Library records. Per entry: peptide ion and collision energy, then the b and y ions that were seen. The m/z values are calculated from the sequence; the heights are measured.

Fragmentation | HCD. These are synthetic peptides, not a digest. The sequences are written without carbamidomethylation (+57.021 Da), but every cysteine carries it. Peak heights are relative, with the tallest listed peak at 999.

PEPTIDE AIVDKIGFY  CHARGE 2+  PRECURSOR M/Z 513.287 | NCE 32
182.0812: 280 <y1>
185.1284: 999 <b2>
284.1969: 50 <b3>
329.1496: 200 <y2>
386.1711: 30 <y3>
399.2238: 10 <b4>
421.2263: 50 <y7^2+>
499.2551: 100 <y4>
627.3501: 210 <y5>
640.4028: 20 <b6>
697.4243: 30 <b7>
742.3770: 549 <y6>
841.4454: 979 <y7>
844.4927: 20 <b8>
954.5295: 10 <y8>

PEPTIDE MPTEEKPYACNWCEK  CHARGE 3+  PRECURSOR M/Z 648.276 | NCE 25
147.1128: 37 <y1>
229.1005: 74 <b2>
330.1482: 37 <b3>
436.1860: 37 <y3>
588.2334: 19 <b5>
604.2598: 37 <b10^2+>
614.2497: 74 <y9^2+>
622.2654: 37 <y4>
678.2972: 74 <y10^2+>
736.3083: 56 <y5>
742.8185: 111 <y11^2+>
807.3398: 203 <y12^2+>
857.8636: 703 <y13^2+>
896.3389: 74 <y6>
906.3900: 999 <y14^2+>
967.3760: 56 <y7>
1227.4922: 203 <y9>

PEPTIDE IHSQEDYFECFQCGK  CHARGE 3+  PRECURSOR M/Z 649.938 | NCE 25
147.1128: 20 <y1>
204.1343: 120 <y2>
251.1503: 170 <b2>
320.1496: 40 <y5^2+>
355.6588: 60 <b6^2+>
364.1649: 330 <y3>
400.1649: 250 <y6^2+>
437.1905: 120 <b7^2+>
464.6862: 70 <y7^2+>
466.2408: 30 <b4>
492.2235: 230 <y4>
510.7247: 60 <b8^2+>
538.2204: 190 <y8^2+>
575.2460: 80 <b9^2+>
595.2834: 60 <b5>
619.7521: 20 <y9^2+>
639.2919: 460 <y5>
655.2614: 40 <b10^2+>
710.3104: 410 <b6>
799.3226: 869 <y6>
873.3737: 999 <b7>
928.3652: 669 <y7>
1020.4421: 360 <b8>
1075.4336: 210 <y8>
1149.4847: 200 <b9>
1238.4969: 10 <y9>
1309.5154: 60 <b10>